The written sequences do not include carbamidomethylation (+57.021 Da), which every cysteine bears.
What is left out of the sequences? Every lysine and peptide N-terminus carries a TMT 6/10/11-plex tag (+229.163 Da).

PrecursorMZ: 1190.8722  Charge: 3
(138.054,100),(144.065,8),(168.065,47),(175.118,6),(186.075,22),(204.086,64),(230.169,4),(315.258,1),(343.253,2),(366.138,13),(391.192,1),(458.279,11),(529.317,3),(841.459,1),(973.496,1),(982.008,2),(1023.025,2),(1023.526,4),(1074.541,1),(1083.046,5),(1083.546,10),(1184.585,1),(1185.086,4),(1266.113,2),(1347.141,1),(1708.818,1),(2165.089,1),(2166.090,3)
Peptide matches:
1. LDAPTNLQFVNETDR with an N-glycan of about 1607 Da, composition not settled, taking the precursor as the M+2 isotope peak (confidence 90%)
Interpreted peaks:
138.054: oxonium HexNAc fragment
204.086: oxonium HexNAc
168.065: oxonium HexNAc-2H2O
186.075: oxonium HexNAc-H2O
366.138: oxonium HexHexNAc
458.279: b2
1083.546: Y1^2 M+1
144.065: oxonium HexNAc fragment
175.118: y1
1083.046: Y1^2
230.169: intact tag
1185.086: Y2^2 M+1
529.317: b3
2166.090: Y1 M+1
343.253: b1
2165.089: Y1
1184.585: Y2^2
315.258: a1
841.459: b6
391.192: y3

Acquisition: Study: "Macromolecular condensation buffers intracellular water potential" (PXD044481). Species of origin: Mus musculus. Conditions of this sample: material: primary lung fibroblasts; tmt channels: control, hypoosmotic, hyperosmotic, low temperature, high temperature (duplicates) mixed in one run. Peptides were produced with trypsin as the protease. Instrument: Q Exactive (fragmentation by HCD).